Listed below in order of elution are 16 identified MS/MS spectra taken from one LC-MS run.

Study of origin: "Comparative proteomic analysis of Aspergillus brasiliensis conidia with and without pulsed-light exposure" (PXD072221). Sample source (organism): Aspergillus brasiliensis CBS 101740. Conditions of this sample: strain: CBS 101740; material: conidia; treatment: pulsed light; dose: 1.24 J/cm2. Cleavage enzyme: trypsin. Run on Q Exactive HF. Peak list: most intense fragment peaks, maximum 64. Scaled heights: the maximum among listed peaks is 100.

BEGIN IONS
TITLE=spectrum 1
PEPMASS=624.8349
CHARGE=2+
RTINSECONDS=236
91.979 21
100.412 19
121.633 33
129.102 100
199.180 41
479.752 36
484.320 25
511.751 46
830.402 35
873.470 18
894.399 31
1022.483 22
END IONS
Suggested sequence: LLKEEM[+15.9949]DAKR (fairly high)
Calculated monoisotopic mass: 1247.6544 Da
Precursor error: +0.7 ppm
Backbone bonds with an ion: 3 of 9
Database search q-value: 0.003
Measured neutral mass: 1247.655 Da
What each peak is: 199.180 = a2; 479.752 = y8-CH4SO^2; 484.320 = b4; 511.751 = y8^2; 830.402 = y7-CH4SO; 894.399 = y7; 1022.483 = y8

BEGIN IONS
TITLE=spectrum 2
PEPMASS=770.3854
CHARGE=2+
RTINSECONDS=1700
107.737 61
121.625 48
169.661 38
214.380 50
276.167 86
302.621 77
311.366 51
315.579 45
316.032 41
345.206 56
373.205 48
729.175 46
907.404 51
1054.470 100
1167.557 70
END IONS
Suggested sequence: TTAVLFDEGKSDTR (fairly high)
Calculated monoisotopic mass: 1538.7577 Da
Precursor error: -0.9 ppm
Backbone bonds with an ion: 4 of 13
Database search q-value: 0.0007
Measured neutral mass: 1538.756 Da
What each peak is: 276.167 = y2; 373.205 = b4; 907.404 = y8; 1054.470 = y9; 1167.557 = y10

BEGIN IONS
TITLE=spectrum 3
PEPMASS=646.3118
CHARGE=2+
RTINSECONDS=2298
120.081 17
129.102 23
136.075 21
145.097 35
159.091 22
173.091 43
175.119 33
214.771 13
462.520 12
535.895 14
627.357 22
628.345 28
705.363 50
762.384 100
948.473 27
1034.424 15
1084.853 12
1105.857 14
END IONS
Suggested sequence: TAGNWGPNATFR (fairly high)
Calculated monoisotopic mass: 1290.6105 Da
Precursor error: -1.1 ppm
Backbone bonds with an ion: 5 of 11
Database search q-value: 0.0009
Measured neutral mass: 1290.609 Da
What each peak is: 120.081 = imm. F; 145.097 = a2; 159.091 = imm. W; 173.091 = b2; 175.119 = y1; 705.363 = y6; 762.384 = y7; 948.473 = y8

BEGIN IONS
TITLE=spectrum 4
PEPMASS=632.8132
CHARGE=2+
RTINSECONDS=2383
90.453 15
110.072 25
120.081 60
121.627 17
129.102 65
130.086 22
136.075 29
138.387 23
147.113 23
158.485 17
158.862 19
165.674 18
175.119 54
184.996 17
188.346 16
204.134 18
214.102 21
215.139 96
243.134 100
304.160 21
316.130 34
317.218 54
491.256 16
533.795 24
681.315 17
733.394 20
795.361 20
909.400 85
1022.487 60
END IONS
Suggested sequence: IEINNTFEER (high)
Calculated monoisotopic mass: 1263.6095 Da
Precursor error: +1.8 ppm
Backbone bonds with an ion: 6 of 9
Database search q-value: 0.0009
Measured neutral mass: 1263.612 Da
What each peak is: 120.081 = imm. F; 175.119 = y1; 215.139 = a2; 243.134 = b2; 304.160 = y2; 681.315 = y5; 795.361 = y6; 909.400 = y7; 1022.487 = y8

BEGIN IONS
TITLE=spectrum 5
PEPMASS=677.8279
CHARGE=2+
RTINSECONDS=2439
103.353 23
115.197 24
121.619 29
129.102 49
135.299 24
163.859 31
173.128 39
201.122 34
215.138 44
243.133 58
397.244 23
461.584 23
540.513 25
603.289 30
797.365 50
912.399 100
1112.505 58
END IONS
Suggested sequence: LETVDTTSFEGR (fairly high)
Calculated monoisotopic mass: 1353.6412 Da
Precursor error: +0.0 ppm
Backbone bonds with an ion: 3 of 11
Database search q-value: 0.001
Measured neutral mass: 1353.641 Da
What each peak is: 173.128 = int. TV-CO; 201.122 = int. TV; 215.138 = a2; 243.133 = b2; 797.365 = y7; 912.399 = y8; 1112.505 = y10

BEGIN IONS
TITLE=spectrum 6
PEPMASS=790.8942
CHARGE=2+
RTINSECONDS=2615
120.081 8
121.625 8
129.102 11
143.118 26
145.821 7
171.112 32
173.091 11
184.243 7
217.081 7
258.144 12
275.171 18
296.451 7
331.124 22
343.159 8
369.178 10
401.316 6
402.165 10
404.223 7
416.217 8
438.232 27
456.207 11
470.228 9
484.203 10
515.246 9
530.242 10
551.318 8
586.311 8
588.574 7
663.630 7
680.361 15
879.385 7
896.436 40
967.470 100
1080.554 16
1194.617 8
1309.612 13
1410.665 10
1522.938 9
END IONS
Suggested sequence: VATDNIATDELYQK (high)
Calculated monoisotopic mass: 1579.7730 Da
Precursor error: +0.6 ppm
Backbone bonds with an ion: 10 of 13
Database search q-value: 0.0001
Measured neutral mass: 1579.774 Da
What each peak is: 129.102 = y1-H2O; 143.118 = a2; 171.112 = b2; 173.091 = int. AT; 217.081 = int. TD; 258.144 = y2-NH3; 275.171 = y2; 331.124 = int. TDN; 343.159 = int. DNI; 369.178 = b4-H2O; 438.232 = y3; 484.203 = b5-NH3; 551.318 = y4; 680.361 = y5; 896.436 = y7; 967.470 = y8; 1080.554 = y9; 1194.617 = y10; 1309.612 = y11; 1410.665 = y12

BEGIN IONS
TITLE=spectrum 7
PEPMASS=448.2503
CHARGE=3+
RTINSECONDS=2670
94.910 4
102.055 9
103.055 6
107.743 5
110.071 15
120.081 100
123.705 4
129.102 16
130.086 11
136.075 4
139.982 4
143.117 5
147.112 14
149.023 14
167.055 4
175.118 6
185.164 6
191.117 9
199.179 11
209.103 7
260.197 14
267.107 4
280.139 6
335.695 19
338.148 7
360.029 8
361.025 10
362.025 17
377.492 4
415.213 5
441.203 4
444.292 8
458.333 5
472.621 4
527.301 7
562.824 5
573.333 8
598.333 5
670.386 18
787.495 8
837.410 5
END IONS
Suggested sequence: FAAHELSEVVLK (high)
Calculated monoisotopic mass: 1341.7293 Da
Precursor error: -0.1 ppm
Backbone bonds with an ion: 7 of 11
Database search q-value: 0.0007
Measured neutral mass: 1341.729 Da
What each peak is: 102.055 = imm. E; 110.071 = imm. H; 120.081 = imm. F; 129.102 = y1-H2O; 130.086 = y1-NH3; 147.112 = y1; 191.117 = a2; 209.103 = int. AH; 260.197 = y2; 267.107 = int. HE; 280.139 = int. AAH; 338.148 = int. AHE; 458.333 = y4; 527.301 = y9^2; 562.824 = y10^2; 598.333 = y11^2; 787.495 = y7

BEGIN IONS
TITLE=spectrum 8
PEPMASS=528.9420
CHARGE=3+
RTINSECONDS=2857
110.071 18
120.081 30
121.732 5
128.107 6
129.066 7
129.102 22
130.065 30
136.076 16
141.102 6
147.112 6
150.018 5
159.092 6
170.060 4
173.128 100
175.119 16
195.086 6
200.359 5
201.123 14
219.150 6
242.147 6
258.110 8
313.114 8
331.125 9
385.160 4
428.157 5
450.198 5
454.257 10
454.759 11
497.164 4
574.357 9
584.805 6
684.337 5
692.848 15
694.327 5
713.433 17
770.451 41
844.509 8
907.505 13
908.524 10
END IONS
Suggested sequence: SLDTNFHGPINLTR (fairly high)
Calculated monoisotopic mass: 1583.8056 Da
Precursor error: -0.9 ppm
Backbone bonds with an ion: 6 of 13
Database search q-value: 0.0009
Measured neutral mass: 1583.804 Da
What each peak is: 110.071 = imm. H; 120.081 = imm. F; 173.128 = a2; 175.119 = y1; 195.086 = int. HG; 201.123 = b2; 313.114 = int. DTN-H2O; 331.125 = int. DTN; 454.257 = y8^2; 454.759 = y8^2+i; 584.805 = y10^2; 684.337 = y12-NH3^2; 692.848 = y12^2; 713.433 = y6; 770.451 = y7; 907.505 = y8

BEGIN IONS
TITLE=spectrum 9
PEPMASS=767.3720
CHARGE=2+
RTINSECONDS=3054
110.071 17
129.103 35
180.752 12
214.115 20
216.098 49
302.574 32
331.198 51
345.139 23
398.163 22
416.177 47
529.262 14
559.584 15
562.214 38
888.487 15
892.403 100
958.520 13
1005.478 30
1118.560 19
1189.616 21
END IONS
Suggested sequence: NTEAIIPDAYDPSK (fairly high)
Calculated monoisotopic mass: 1532.7359 Da
Precursor error: -4.2 ppm
Backbone bonds with an ion: 6 of 13
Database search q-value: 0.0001
Measured neutral mass: 1532.729 Da
What each peak is: 129.103 = y1-H2O; 216.098 = b2; 331.198 = y3; 345.139 = b3; 398.163 = b4-H2O; 416.177 = b4; 529.262 = b5; 562.214 = int. PDAYD; 892.403 = y8; 1005.478 = y9; 1118.560 = y10; 1189.616 = y11

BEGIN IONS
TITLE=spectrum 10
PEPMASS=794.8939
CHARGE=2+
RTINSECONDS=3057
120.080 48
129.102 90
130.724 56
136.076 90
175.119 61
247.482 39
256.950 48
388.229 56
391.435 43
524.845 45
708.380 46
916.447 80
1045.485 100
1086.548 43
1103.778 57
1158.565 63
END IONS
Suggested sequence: TESLLEEGNLDAAAR (fairly high)
Calculated monoisotopic mass: 1587.7740 Da
Precursor error: -0.5 ppm
Backbone bonds with an ion: 6 of 14
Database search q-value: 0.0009
Measured neutral mass: 1587.773 Da
What each peak is: 175.119 = y1; 388.229 = y4; 916.447 = y9; 1045.485 = y10; 1086.548 = b10; 1158.565 = y11

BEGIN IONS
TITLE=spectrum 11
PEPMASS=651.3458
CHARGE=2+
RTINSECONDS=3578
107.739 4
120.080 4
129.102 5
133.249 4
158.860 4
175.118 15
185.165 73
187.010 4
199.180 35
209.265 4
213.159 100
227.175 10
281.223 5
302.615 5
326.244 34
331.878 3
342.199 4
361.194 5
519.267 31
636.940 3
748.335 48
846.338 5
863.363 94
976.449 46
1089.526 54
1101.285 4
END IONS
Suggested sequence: VILIDGGDSAWR (high)
Calculated monoisotopic mass: 1300.6776 Da
Precursor error: -0.4 ppm
Backbone bonds with an ion: 7 of 11
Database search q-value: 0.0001
Measured neutral mass: 1300.677 Da
What each peak is: 175.118 = y1; 185.165 = a2; 199.180 = int. IL-CO; 213.159 = b2; 227.175 = int. IL; 326.244 = b3; 342.199 = int. LID; 361.194 = y2; 519.267 = y4; 748.335 = y7; 846.338 = y8-NH3; 863.363 = y8; 976.449 = y9; 1089.526 = y10

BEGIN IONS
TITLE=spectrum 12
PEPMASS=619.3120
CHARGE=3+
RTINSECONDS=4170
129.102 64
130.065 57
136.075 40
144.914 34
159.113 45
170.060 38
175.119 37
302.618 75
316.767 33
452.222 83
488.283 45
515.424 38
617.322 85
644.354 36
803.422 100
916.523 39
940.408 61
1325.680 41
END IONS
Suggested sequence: HSLNPFDELSVEEAIR (fairly high)
Calculated monoisotopic mass: 1854.9112 Da
Precursor error: +1.6 ppm
Backbone bonds with an ion: 6 of 15
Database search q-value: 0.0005
Measured neutral mass: 1854.914 Da
What each peak is: 175.119 = y1; 452.222 = b4; 488.283 = y4; 617.322 = y5; 803.422 = y7; 916.523 = y8; 940.408 = b8

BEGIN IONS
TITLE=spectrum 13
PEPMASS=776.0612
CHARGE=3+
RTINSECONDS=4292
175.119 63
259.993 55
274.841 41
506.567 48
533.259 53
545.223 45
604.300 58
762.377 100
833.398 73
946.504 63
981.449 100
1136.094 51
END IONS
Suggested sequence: SHTVGLEDAAISQALASAAAAESR (fairly high)
Calculated monoisotopic mass: 2325.1561 Da
Precursor error: +2.5 ppm
Backbone bonds with an ion: 7 of 23
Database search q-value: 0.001
Measured neutral mass: 2325.162 Da
What each peak is: 175.119 = y1; 533.259 = y5; 604.300 = y6; 762.377 = y8; 833.398 = y9; 946.504 = y10; 981.449 = b10

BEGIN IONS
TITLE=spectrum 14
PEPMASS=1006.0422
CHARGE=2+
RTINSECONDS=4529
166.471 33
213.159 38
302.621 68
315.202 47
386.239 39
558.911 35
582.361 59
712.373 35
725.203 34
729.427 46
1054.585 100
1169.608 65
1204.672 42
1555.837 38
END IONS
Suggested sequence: IVSTADAAIDPIDFPVAPAK (fairly high)
Calculated monoisotopic mass: 2010.0674 Da
Precursor error: +1.2 ppm
Backbone bonds with an ion: 7 of 19
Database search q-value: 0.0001
Measured neutral mass: 2010.070 Da
What each peak is: 213.159 = b2; 315.202 = y3; 386.239 = y4; 582.361 = y6; 729.427 = y7; 1054.585 = y10; 1169.608 = y11

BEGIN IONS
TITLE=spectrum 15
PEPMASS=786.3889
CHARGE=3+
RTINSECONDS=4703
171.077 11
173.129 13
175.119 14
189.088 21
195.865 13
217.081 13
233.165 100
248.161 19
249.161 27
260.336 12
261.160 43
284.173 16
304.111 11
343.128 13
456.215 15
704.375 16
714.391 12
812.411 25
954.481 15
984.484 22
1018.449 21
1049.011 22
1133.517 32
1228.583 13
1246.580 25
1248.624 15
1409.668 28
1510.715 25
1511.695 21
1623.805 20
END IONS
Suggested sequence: LFESGSILTYLAEQYDKDHK (fairly high)
Calculated monoisotopic mass: 2356.1587 Da
Precursor error: -5.9 ppm
Backbone bonds with an ion: 7 of 19
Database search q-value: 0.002
Measured neutral mass: 2356.145 Da
What each peak is: 189.088 = int. ES-CO; 217.081 = int. ES; 233.165 = a2; 261.160 = b2; 284.173 = y2; 812.411 = y13^2; 984.484 = y17^2; 1049.011 = y18^2; 1133.517 = y9; 1228.583 = y10-H2O; 1409.668 = y11; 1510.715 = y12; 1623.805 = y13

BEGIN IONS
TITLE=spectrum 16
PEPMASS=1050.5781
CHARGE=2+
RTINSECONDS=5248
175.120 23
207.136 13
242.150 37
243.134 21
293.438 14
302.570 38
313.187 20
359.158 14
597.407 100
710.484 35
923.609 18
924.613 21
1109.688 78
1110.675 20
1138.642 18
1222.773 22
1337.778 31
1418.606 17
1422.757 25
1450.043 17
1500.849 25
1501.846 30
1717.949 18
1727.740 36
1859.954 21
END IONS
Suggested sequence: LQAASEYDIWNVIPIVIR (high)
Calculated monoisotopic mass: 2099.1415 Da
Precursor error: +0.1 ppm
Backbone bonds with an ion: 10 of 17
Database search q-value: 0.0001
Measured neutral mass: 2099.142 Da
What each peak is: 175.120 = y1; 242.150 = b2; 313.187 = b3; 359.158 = int. AASE; 597.407 = y5; 710.484 = y6; 923.609 = y8; 924.613 = y8+i; 1109.688 = y9; 1222.773 = y10; 1337.778 = y11; 1500.849 = y12; 1501.846 = y12+i